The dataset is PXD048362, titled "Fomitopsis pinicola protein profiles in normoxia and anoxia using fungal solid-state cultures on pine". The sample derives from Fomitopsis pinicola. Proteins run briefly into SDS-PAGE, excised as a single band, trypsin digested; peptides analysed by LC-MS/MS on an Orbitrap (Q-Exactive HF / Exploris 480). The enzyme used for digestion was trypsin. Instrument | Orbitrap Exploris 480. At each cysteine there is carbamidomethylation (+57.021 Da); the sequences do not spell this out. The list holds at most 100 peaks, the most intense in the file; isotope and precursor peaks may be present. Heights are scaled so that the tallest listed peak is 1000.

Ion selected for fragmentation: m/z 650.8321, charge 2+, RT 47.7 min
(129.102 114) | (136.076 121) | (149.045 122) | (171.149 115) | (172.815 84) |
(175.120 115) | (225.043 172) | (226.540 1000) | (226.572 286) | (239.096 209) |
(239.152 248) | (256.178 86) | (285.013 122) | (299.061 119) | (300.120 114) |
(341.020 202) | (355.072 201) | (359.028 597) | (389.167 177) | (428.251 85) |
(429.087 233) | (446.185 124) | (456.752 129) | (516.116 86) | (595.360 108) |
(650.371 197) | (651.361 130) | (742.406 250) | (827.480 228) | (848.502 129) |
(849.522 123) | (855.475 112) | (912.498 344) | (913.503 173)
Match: VRPELM[Oxidation]LGPSDA
Confidence in the match: 90%
Mods: oxidation on M6; Chemical formula: C55H93N15O19S; Precursor error: +0.3 ppm; Bond coverage: 4 of 11; From protein: fumarate hydratase (FOMPIDRAFT_1021913, S8EGJ3); Position in protein: 457-468; Measured neutral mass: 1299.650 Da; Order not fixed by the main ion series: V1-R2, P3-L5, M6-L7, P9-A12
Annotated peaks: 389.17 y4 | 446.19 y5 | 256.18 b2 | 595.36 b5 | 855.48 b7 | 912.50 b8 | 456.75 b8 2+ | 239.15 b2-NH3 | 848.50 b8-CH4SO | 827.48 a7 | 300.12 int PSD | 913.50 b8 isotope